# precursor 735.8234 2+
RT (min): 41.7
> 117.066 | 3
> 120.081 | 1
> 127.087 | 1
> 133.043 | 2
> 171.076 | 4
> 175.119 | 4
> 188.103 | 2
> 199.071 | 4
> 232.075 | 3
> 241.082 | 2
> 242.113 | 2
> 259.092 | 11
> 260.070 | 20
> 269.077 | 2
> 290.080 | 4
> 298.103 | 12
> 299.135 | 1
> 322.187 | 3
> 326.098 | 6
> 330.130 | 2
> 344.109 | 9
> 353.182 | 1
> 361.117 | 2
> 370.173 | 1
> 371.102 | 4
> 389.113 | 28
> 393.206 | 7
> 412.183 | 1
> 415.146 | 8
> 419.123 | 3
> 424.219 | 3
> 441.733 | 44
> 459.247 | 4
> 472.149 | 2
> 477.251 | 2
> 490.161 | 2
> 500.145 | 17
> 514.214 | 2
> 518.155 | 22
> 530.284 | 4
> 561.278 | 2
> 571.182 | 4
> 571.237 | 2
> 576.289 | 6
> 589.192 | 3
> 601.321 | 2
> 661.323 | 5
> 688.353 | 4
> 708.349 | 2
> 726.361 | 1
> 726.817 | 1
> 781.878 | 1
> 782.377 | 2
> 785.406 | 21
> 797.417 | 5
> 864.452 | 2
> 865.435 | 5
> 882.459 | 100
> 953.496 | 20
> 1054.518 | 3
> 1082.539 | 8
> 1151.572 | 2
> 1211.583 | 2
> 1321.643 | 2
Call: [+27.9949]-AC[+57.0215]EEAPPSAAHFR (strong, 85%); another sequence or form (very weak, 15%)
Modifications: formylation on the N-terminus and carbamidomethylation on C2; Chemical formula: C62H91N19O21S; Mass error: -2.4 ppm; Share of listed intensity explained: 80%; Backbone bonds with an ion: 11 of 12; From protein: Cartilage intermediate layer protein 1 (CILP, O75339); Position in protein: 901-913; Order taken from the database: A1-C2
Identified fragments: 120.081: imm F, 133.043: imm C(cam), 175.119: y1, 232.075: a2, 241.082: int(EE-18), 259.092: int(EE), 260.070: b2, 290.080: int(C[+57.0215]E), 322.187: y2, 330.130: int(EEA), 353.182: int(APPS), 361.117: a3, 371.102: b3-18, 389.113: b3, 393.206: y7(2+), 419.123: int(C[+57.0215]EE), 424.219: int(PPSAA), 441.733: y8(2+), 459.247: y3, 477.251: y9(2+), 490.161: a4, 500.145: b4-18, 518.155: b4, 530.284: y4, 561.278: int(PPSAAH), 571.182: b5-18, 589.192: b5, 601.321: y5, 688.353: y6, 726.817: precursor-18(2+), 785.406: y7, 864.452: y8-18, 865.435: y8-17, 882.459: y8, 953.496: y9, 1082.539: y10, 1211.583: y11

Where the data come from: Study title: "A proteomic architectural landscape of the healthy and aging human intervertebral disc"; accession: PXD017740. Sample source (organism): Homo sapiens. The protease here was trypsin. The instrument in this experiment was Orbitrap Fusion Lumos; ions were fragmented by HCD.